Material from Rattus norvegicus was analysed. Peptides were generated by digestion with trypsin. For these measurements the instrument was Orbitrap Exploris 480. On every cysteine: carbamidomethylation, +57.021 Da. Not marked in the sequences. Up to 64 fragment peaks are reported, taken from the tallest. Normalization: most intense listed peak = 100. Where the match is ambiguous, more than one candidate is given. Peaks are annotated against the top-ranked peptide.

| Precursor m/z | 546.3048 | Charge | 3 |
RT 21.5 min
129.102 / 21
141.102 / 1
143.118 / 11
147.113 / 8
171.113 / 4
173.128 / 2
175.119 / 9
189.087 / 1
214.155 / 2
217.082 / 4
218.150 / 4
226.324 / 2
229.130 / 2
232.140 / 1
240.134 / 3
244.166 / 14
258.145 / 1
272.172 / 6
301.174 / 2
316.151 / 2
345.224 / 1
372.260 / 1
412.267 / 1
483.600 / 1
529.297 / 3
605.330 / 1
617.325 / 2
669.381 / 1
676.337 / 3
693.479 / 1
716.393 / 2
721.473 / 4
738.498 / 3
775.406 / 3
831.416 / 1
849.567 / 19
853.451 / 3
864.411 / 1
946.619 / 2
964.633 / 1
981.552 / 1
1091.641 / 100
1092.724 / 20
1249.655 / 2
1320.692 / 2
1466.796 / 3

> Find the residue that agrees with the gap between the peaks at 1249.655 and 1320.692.
Difference 71.037, in line with alanine (A) (residue mass 71.037).

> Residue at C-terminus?
K, that is, lysine.

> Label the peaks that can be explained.
129.102,y1-H2O
143.118,a2
147.113,y1
171.113,b2
218.150,y2
605.330,y11²⁺
617.325,y6
669.381,y12²⁺
716.393,y7
853.451,y8
981.552,y9
1249.655,b11
1320.692,b12
1466.796,y13

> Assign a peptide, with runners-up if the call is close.
AVEKVEKHVNDAVAK
Conf.: 0.99
Alternatives: n/a

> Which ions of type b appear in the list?
b2, b11 and b12.

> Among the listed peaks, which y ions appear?
y1, y2, y6, y7, y8, y9, y11, y12 and y13.

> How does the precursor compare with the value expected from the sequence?
The m/z calculates to 546.3054, so the error is -1.1 ppm.

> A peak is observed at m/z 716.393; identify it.
The peak at m/z 716.393 is the ion y7, which here means the last 7 residues (VNDAVAK), charge 1+.